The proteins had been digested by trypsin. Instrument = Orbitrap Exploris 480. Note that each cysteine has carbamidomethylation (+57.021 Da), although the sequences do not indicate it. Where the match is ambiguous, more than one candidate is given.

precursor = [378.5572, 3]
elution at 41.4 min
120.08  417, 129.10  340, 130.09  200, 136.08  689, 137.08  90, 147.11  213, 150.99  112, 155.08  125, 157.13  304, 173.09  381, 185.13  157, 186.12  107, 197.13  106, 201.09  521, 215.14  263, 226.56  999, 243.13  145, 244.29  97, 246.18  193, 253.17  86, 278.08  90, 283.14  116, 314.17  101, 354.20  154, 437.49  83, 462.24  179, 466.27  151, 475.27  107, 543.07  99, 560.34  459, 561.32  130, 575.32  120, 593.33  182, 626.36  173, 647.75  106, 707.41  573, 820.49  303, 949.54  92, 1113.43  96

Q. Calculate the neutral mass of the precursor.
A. Mass (neutral) 1132.650 Da, computed as (m/z − 1.00728) × 3.

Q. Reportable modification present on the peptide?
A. None.

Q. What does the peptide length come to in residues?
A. It has 10 residues.

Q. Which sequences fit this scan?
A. LAELFGKEVK, 99%

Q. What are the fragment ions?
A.
- y1, 147.11
- y2, 246.18
- y5, 560.34
- y6, 707.41
- y6 2+, 354.20
- y7, 820.49
- y8, 949.54
- y8 2+, 475.27
- b2, 185.13
- b3, 314.17
- y1-H2O, 129.10
- y1-NH3, 130.09
- y8-H2O 2+, 466.27
- a2, 157.13
- int(FGKE), 462.24
- imm. F, 120.08

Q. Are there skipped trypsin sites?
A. Total missed: 1 (after K7).

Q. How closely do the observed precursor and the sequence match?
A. Calc. m/z 378.5570, error +0.5 ppm.